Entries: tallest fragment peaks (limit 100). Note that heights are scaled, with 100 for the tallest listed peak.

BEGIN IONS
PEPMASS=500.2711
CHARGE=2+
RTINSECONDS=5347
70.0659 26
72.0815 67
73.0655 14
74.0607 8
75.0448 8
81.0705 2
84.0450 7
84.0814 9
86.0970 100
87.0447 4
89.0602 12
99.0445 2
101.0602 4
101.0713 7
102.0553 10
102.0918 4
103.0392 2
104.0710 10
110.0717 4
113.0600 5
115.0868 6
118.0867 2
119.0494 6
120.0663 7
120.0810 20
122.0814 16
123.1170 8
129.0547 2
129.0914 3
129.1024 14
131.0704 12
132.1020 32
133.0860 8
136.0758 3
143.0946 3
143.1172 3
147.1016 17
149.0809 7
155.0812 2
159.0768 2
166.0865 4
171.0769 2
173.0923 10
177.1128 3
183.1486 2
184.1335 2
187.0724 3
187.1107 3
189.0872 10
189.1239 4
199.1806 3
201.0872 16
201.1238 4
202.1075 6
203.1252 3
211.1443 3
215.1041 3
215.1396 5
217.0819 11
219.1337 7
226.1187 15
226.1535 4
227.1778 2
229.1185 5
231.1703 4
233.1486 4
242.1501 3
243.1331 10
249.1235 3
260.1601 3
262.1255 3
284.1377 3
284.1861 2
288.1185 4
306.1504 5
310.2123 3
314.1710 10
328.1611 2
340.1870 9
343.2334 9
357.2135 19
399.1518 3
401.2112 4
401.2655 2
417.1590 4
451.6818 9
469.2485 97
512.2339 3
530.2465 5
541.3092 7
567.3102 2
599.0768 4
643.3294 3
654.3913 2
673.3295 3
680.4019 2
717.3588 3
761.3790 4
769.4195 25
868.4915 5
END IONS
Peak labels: 70.0659 (P immonium), 84.0450 (E-H2O immonium), 86.0970 (L/I immonium), 101.0713 (Q immonium), 102.0553 (E immonium), 132.1020 (y1), 189.0872 (a2), 217.0819 (b2), 242.1501 (y2-H2O), 243.1331 (y2-NH3), 260.1601 (y2), 288.1185 (b3), 314.1710 (int. AEL), 340.1870 (y3-NH3), 357.2135 (y3), 399.1518 (b4-H2O), 417.1590 (b4), 512.2339 (b5-H2O), 530.2465 (b5), 643.3294 (b6)
Candidates:
  SEAELLPQL (prob. 0.99)
Modifications: none; Mass error: -0.8 ppm; Share of listed intensity explained: 31%; Bond coverage: 7 of 8; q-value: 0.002; Protein: RalBP1-associated Eps domain-containing protein 2 (REPS2, Q8NFH8); Protein positions: 531-539; Neutral mass: 998.528 Da; Order not fixed by the main ion series: S1-E2

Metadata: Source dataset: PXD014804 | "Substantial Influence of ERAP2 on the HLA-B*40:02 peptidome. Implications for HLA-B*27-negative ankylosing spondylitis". Taxonomy: Homo sapiens. Undigested sample; no protease applied. Precursors were fragmented using HCD; instrument: Q Exactive.